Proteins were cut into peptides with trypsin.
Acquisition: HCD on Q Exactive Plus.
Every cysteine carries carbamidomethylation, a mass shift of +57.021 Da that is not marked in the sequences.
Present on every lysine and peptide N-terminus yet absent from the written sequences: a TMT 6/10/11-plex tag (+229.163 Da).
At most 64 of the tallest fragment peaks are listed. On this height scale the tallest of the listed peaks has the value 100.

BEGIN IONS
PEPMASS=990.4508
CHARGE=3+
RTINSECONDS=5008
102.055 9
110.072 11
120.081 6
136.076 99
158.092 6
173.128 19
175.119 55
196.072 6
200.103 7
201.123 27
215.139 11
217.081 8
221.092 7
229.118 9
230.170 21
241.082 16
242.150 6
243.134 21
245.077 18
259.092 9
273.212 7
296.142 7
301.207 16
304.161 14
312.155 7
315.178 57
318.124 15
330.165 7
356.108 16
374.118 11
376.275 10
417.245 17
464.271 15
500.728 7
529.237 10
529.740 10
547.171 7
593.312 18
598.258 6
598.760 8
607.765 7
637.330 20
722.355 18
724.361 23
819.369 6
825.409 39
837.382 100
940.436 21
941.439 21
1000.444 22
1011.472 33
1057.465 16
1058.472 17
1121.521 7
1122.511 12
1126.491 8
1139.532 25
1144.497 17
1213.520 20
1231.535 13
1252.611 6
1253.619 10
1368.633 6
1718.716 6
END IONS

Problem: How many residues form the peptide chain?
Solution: 24 residues long.

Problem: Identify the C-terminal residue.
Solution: The residue is arginine (R).

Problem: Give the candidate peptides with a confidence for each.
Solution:
1) AYEEDYGSTLEEDIQGDTSGYLER (99%)

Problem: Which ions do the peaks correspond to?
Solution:
102.055 → imm E
136.076 → imm Y
158.092 → y1-NH3
175.119 → y1
201.123 → internal DI-CO
215.139 → internal TL
217.081 → internal DT
221.092 → internal YG
229.118 → internal DI
230.170 → intact tag
241.082 → internal EE-H2O
242.150 → internal IQ
243.134 → internal LE
245.077 → internal ED
259.092 → internal EE
273.212 → a1
301.207 → b1
304.161 → y2
356.108 → internal EED-H2O
374.118 → internal EED
417.245 → y3
464.271 → b2
593.312 → b3
637.330 → y5
722.355 → b4
724.361 → y6
819.369 → b5-H2O
825.409 → y7
837.382 → b5
940.436 → y8
941.439 → y8 13C
1000.444 → b6
1057.465 → b7
1058.472 → y19-NH3++
1126.491 → b8-H2O
1144.497 → b8

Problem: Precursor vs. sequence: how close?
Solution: Expected m/z 990.4506; deviation +0.2 ppm.

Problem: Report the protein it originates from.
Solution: Annexin A8 (Anxa8, O35640), residues 134 to 157.